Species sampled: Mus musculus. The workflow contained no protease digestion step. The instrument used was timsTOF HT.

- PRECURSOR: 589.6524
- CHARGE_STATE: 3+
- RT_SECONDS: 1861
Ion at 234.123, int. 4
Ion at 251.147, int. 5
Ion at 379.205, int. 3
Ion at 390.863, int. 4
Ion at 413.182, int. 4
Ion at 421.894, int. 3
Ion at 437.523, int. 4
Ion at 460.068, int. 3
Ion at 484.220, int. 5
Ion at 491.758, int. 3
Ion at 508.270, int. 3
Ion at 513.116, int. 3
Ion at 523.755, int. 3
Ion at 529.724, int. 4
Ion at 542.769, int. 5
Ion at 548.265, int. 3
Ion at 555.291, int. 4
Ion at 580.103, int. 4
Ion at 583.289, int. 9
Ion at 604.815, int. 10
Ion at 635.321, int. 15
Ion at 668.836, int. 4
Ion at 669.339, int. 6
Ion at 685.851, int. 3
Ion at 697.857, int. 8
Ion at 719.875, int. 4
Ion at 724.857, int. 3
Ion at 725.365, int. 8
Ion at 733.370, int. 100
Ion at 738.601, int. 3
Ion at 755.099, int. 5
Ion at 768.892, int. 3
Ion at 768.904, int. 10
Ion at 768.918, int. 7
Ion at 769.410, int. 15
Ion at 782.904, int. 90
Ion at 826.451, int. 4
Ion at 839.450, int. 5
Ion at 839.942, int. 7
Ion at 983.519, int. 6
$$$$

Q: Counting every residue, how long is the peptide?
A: It contains 15 residues.

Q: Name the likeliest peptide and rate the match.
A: LHQQQPLHPEWAVLA
P(correct): 99%

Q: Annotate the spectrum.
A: b(2) (251.147), b(3) (379.205), int. PEW (413.182), int. PEWA (484.220), b(8)²⁺ (491.758), int. PEWAV (583.289), b(10)²⁺ (604.815), b(5) (635.321), y(12)-H2O²⁺ (685.851), b(11)²⁺ (697.857), b(12)-NH3²⁺ (724.857), b(12)²⁺ (733.370), b(13)²⁺ (782.904), b(14)²⁺ (839.450)

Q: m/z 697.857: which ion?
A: Peak at m/z 697.857, assigned b(11)²⁺: the first 11 residues (LHQQQPLHPEW), charge 2+.

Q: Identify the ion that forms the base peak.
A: That's b(12)²⁺ at m/z 733.370, in other words the first 12 residues (LHQQQPLHPEWA), charge 2+.

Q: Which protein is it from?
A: Methylmalonyl-CoA mutase, mitochondrial (Mmut, P16332), residues 31 to 45.

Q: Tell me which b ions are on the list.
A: b2, b3, b5, b8, b10, b11, b12, b13 and b14.